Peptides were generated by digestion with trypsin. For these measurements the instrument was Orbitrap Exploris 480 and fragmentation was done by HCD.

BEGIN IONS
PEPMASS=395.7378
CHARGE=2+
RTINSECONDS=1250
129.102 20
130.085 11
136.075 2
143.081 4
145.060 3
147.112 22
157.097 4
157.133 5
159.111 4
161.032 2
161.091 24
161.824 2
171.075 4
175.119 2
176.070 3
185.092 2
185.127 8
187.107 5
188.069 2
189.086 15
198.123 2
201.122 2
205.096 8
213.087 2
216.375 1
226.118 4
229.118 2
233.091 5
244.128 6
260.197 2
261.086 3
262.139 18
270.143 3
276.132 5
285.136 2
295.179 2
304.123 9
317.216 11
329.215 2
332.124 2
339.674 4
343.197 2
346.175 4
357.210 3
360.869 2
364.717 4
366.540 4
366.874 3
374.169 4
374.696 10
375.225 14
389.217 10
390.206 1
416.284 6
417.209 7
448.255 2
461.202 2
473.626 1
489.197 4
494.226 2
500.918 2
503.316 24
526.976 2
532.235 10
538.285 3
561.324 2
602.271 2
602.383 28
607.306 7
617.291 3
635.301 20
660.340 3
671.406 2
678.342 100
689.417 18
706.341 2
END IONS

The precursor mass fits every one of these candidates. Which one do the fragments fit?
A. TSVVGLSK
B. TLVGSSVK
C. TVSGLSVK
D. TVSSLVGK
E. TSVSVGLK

Choose E, TSVSVGLK. Totals of matched b and y ions: 5 for A, 2 for B, 4 for C, 5 for D and 8 for E.

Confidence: 0.99
Interpreted peaks: 147.112: y1 | 260.197: y2 | 317.216: y3 | 416.284: y4 | 503.316: y5 | 602.383: y6 | 689.417: y7 | 189.086: b2 | 129.102: y1-H2O | 130.085: y1-NH3 | 671.406: y7-H2O | 171.075: b2-H2O | 270.143: b3-H2O | 161.091: a2 | 226.118: int. SVG-H2O | 244.128: int. SVG | 343.197: int. VSVG | 357.210: int. SVGL